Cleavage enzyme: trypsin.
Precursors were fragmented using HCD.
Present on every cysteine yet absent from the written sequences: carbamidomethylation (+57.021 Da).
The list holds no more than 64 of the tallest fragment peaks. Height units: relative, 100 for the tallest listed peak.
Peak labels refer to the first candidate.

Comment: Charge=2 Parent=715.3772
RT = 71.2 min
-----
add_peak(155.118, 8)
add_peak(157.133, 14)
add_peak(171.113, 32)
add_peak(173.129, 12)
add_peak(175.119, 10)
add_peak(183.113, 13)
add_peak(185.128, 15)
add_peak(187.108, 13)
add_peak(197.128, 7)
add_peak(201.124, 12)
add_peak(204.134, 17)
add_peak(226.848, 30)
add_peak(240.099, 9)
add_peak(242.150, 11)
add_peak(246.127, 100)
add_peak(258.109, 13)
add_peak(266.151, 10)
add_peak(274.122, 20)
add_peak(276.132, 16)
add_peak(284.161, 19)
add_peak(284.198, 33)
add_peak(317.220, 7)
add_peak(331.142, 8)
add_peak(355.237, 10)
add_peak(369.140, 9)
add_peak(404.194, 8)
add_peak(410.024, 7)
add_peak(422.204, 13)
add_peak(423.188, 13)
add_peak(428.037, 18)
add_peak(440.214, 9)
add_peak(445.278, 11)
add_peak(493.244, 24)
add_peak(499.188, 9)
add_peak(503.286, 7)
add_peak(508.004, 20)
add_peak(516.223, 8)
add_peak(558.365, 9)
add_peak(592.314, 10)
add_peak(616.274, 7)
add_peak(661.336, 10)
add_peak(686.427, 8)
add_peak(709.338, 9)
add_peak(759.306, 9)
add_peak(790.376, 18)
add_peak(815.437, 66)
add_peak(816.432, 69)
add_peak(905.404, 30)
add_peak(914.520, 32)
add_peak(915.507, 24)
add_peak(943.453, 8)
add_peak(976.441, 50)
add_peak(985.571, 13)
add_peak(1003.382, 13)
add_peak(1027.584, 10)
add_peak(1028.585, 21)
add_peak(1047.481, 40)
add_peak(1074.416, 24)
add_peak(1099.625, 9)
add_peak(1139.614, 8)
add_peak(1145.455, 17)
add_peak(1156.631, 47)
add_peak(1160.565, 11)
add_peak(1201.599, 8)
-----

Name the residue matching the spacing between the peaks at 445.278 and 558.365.
Observed 113.087, residue mass 113.084, matched to leucine or isoleucine (L/I).

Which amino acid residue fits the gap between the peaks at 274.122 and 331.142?
For a gap of 57.020, the match is glycine (G), with residue mass 57.021.

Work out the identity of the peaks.
204.134 -> y2 +GK, 317.220 -> y3 +L, 445.278 -> y4 +Q, 558.365 -> y5 +I, 686.427 -> y6 +Q, 914.520 -> y8 +VE, 985.571 -> y9 +A, 1099.625 -> y10 +N, 1156.631 -> y11 +G, 274.122 -> b2 +CI, 331.142 -> b3 +G, 516.223 -> b5 +NA, 187.108 -> y2-17, 1139.614 -> y11-17, 246.127 -> a2, 355.237 -> int(IQL)

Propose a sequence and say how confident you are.
1. CIGNAVEQIQLGK, confident

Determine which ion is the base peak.
Ion: a2. m/z: 246.127. Corresponds to the first 2 residues (CI), charge 1+, minus CO.

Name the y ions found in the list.
y2, y3, y4, y5, y6, y8, y9, y10 and y11.

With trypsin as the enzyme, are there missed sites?
There are none.

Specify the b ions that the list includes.
b2, b3 and b5.